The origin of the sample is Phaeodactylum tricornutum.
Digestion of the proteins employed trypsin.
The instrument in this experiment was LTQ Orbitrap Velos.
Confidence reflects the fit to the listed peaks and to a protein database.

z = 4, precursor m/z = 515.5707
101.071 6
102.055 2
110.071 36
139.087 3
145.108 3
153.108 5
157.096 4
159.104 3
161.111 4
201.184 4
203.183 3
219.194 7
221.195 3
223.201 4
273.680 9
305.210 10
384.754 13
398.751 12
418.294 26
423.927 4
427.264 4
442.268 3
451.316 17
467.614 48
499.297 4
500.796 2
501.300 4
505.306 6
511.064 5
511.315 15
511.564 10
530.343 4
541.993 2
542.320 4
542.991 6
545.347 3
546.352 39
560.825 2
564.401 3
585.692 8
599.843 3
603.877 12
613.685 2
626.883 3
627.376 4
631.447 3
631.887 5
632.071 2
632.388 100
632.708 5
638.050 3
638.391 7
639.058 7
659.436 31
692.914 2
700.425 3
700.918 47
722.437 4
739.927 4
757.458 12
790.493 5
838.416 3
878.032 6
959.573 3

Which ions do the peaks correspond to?
imm(Q): 101.071
imm(E): 102.055
imm(H): 110.071
cleaved tag: 305.210
b4^2: 398.751
b1: 418.294
b8^3: 423.927
b5^2: 427.264
y1: 451.316
y9^3: 467.614
b10^3: 499.297
b6^2: 500.796
y10^3: 505.306
parent-18^4: 511.064
parent-17^4: 511.315
parent-17^4 iso1: 511.564
y6^2: 530.343
b2: 546.352
y2: 564.401
y7^2: 603.877
a3: 631.447
y8^2: 632.388
b3: 659.436
y9^2: 700.918
b10-17^2: 739.927
y10^2: 757.458
y4: 790.493

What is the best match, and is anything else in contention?
(itraq8)-LQLHGFLRPEIK(itraq8)
Reliability: very strong

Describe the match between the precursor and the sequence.
The theoretical value, m/z 515.5714, yields a relative error of -1.3 ppm.

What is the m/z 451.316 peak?
m/z 451.316 = y1; the last residue (K), charge 1+.